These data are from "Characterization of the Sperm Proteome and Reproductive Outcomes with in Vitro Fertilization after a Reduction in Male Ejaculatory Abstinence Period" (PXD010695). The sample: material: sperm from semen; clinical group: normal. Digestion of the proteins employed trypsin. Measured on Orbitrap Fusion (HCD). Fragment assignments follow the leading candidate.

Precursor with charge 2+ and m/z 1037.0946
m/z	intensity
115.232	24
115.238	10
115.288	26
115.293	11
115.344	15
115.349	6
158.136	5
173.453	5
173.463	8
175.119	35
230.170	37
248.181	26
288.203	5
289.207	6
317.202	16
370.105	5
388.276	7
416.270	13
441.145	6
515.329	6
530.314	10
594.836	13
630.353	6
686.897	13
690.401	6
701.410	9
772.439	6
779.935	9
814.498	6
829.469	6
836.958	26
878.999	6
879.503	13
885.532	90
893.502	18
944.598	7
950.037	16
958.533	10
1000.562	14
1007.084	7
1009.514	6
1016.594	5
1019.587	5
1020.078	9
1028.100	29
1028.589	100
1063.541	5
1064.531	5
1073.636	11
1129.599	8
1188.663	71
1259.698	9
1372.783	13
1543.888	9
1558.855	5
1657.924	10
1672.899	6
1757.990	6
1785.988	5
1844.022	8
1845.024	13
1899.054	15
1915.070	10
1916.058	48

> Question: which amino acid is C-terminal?
R, that is, arginine.

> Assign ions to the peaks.
175.119 (y1), 288.203 (y2), 515.329 (y4), 701.410 (y5), 814.498 (y6), 885.532 (y7), 1000.562 (y8), 1129.599 (y9), 1543.888 (y11), 772.439 (y11++), 1657.924 (y12), 829.469 (y12++), 878.999 (y13++), 317.202 (b1), 416.270 (b2), 530.314 (b3), 944.598 (b5), 1073.636 (b6), 1188.663 (b7), 594.836 (b7++), 1259.698 (b8), 630.353 (b8++), 1372.783 (b9), 686.897 (b9++), 1558.855 (b10), 779.935 (b10++), 1672.899 (b11), 836.958 (b11++), 1785.988 (b12), 893.502 (b12++), 950.037 (b13++), 289.207 (a1), 388.276 (a2), 1757.990 (a12), 1028.100 (precursor-H2O++), 1028.589 (precursor-NH3++), 230.170 (cleaved tag), 879.503 (y13++ isotope)

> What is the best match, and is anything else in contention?
[+229.1629]-SVNGK[+229.1629]EDAIWNLLR
Confidence: secure
Could also be: n/a

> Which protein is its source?
Lactotransferrin (LTF, P02788), residues 278 to 291.

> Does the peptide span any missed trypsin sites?
missed=1; after K5.

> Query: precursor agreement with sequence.
The mass error is -1.8 ppm, as the calculated m/z is 1037.0965.

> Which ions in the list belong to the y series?
y1, y2, y4, y5, y6, y7, y8, y9, y11, y12 and y13.